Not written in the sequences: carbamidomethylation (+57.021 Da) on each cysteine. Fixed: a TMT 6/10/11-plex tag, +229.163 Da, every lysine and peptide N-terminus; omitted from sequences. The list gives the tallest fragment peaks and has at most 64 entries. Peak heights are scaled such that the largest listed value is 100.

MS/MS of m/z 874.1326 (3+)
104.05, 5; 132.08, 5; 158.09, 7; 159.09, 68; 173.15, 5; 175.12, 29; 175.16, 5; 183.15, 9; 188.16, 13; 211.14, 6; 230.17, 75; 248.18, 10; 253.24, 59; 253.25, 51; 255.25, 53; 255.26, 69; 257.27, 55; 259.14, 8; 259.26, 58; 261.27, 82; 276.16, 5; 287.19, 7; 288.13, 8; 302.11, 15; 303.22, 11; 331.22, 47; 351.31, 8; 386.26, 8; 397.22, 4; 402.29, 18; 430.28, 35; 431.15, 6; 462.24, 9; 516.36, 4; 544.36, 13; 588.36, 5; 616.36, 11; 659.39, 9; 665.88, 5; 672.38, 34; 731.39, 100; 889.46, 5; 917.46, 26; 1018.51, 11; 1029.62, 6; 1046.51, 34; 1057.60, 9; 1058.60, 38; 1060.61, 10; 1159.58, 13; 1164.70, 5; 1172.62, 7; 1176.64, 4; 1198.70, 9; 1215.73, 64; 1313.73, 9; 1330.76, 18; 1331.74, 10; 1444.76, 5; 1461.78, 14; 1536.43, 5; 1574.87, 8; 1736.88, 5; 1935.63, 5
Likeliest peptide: TVWDWELMN[Deamidated]SVKPIWTR
Match confidence: 99%
Mods: deamidation on N9
Neutral mass: 2619.376 Da
Stretches of unproven order: S10-V11, P13-I14
Fragment matches:
104.05, 5 <Imm-M>; 132.08, 5 <?>; 158.09, 7 <y1-NH3>; 159.09, 68 <Imm-W>; 173.15, 5 <?>; 175.12, 29 <y1>; 175.16, 5 <?>; 183.15, 9 <internal PI-CO>; 188.16, 13 <?>; 211.14, 6 <internal PI>; 230.17, 75 <tag ion>; 248.18, 10 <?>; 253.24, 59 <?>; 253.25, 51 <?>; 255.25, 53 <?>; 255.26, 69 <?>; 257.27, 55 <?>; 259.14, 8 <y2-NH3>; 259.26, 58 <?>; 261.27, 82 <?>; 276.16, 5 <y2>; 287.19, 7 <?>; 288.13, 8 <internal WT>; 302.11, 15 <internal WD>; 303.22, 11 <a1>; 331.22, 47 <b1>; 351.31, 8 <?>; 386.26, 8 <?>; 397.22, 4 <internal PIW>; 402.29, 18 <a2>; 430.28, 35 <b2>; 431.15, 6 <internal DWE>; 462.24, 9 <y3>; 516.36, 4 <?>; 544.36, 13 <internal SVK>; 588.36, 5 <a3>; 616.36, 11 <b3>; 659.39, 9 <internal N[Deamidated]SVK>; 665.88, 5 <y9++>; 672.38, 34 <y5>; 731.39, 100 <b4>; 889.46, 5 <a5>; 917.46, 26 <b5>; 1018.51, 11 <a6>; 1029.62, 6 <y6>; 1046.51, 34 <b6>; 1057.60, 9 <?>; 1058.60, 38 <?>; 1060.61, 10 <?>; 1159.58, 13 <b7>; 1164.70, 5 <?>; 1172.62, 7 <?>; 1176.64, 4 <?>; 1198.70, 9 <y8-NH3>; 1215.73, 64 <y8>; 1313.73, 9 <y9-NH3>; 1330.76, 18 <y9>; 1331.74, 10 <?>; 1444.76, 5 <?>; 1461.78, 14 <y10>; 1536.43, 5 <?>; 1574.87, 8 <y11>; 1736.88, 5 <?>; 1935.63, 5 <?>

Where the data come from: Organism: Mytilus galloprovincialis. Conditions of this sample: material: oocytes; multiplexed conditions: seawater control, DMSO 1.5 M, ethylene glycol 1.5 M, each cryoprotectant with flash freezing or monitored slow freezing; fraction: 7. Digested with trypsin. The mass spectrometer used for acquisition was LTQ Orbitrap Elite.